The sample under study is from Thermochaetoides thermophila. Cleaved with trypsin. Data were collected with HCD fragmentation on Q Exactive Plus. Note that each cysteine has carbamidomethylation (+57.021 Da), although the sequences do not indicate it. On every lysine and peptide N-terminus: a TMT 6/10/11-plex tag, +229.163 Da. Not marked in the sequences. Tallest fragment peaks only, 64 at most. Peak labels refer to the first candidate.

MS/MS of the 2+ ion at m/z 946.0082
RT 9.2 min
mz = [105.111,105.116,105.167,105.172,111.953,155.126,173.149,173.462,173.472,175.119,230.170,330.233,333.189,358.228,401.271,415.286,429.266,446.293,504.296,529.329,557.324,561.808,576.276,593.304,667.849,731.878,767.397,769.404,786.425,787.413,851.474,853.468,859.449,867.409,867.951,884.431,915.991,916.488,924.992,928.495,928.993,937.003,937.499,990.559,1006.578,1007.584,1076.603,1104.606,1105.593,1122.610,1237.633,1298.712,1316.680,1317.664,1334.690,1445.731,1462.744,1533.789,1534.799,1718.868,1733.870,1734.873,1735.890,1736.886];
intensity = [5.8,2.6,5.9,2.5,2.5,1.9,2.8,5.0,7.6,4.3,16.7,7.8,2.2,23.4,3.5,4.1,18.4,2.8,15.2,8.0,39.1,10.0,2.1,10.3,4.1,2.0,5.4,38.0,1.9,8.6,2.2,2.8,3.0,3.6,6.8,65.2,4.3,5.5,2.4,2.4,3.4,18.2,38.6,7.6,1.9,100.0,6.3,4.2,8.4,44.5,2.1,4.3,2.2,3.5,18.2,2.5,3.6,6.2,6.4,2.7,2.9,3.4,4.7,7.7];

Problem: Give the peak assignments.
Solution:
  175.119 y1
  333.189 y3
  593.304 y5
  1007.584 y7
  504.296 y7++
  1122.610 y8
  561.808 y8++
  1237.633 y9
  1334.690 y10
  667.849 y10++
  1462.744 y11
  731.878 y11++
  1533.789 y12
  767.397 y12++
  358.228 b1
  429.266 b2
  557.324 b3
  769.404 b5
  884.431 b6
  1298.712 b8
  576.276 y5-NH3
  990.559 y7-NH3
  1104.606 y8-H2O
  1105.593 y8-NH3
  1316.680 y10-H2O
  1317.664 y10-NH3
  1445.731 y11-NH3
  867.409 b6-NH3
  330.233 a1
  401.271 a2
  529.329 a3
  937.003 precursor-H2O++
  937.499 precursor-NH3++
  415.286 internal GK
  230.170 tag ion
  1534.799 y12 M+1

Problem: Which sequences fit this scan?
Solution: QAQPDN(deam)GKPYSAR, 99%

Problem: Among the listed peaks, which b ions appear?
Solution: b1, b2, b3, b5, b6 and b8.

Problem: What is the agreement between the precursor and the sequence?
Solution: From the calculated m/z, 946.0073, an error of +0.9 ppm follows.